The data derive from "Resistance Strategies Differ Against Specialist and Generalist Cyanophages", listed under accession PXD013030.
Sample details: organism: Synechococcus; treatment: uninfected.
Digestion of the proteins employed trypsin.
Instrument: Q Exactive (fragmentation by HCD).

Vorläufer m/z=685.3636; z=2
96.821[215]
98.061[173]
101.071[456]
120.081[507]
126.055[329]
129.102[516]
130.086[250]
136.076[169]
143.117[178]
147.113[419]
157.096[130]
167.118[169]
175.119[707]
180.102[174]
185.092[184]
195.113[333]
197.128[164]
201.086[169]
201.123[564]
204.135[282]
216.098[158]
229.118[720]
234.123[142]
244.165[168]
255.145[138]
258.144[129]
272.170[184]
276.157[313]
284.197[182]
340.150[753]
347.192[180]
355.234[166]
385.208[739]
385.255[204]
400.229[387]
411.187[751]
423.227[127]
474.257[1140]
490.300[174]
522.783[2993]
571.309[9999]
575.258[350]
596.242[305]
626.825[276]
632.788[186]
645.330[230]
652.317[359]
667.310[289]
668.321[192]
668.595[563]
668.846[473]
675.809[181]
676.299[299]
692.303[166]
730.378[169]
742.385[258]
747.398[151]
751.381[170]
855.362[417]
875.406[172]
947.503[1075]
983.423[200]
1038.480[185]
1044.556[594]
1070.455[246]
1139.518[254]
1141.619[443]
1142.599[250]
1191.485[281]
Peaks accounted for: 175.119 y1, 272.170 y2, 400.229 y3, 652.317 y5, 751.381 y6, 947.503 y8, 474.257 y8++, 1044.556 y9, 522.783 y9++, 1141.619 y10, 571.309 y10++, 229.118 b2, 423.227 b4, 255.145 y2-NH3, 626.825 y11-H2O++, 201.123 a2, 167.118 internal PP-CO, 195.113 internal PP, 197.128 internal PV, 490.300 internal PPPVV, 101.071 immonium Q
Suggested sequence: VEPPPVVHDQPR
Confidence: 99%
Elemental formula: C61H96N18O18
Precursor mass error: -1.7 ppm
Bonds covered: 8 of 11
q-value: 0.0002
Neutral mass: 1368.713 Da
Stretches of unproven order: V1-E2, P5-V6, H8-D9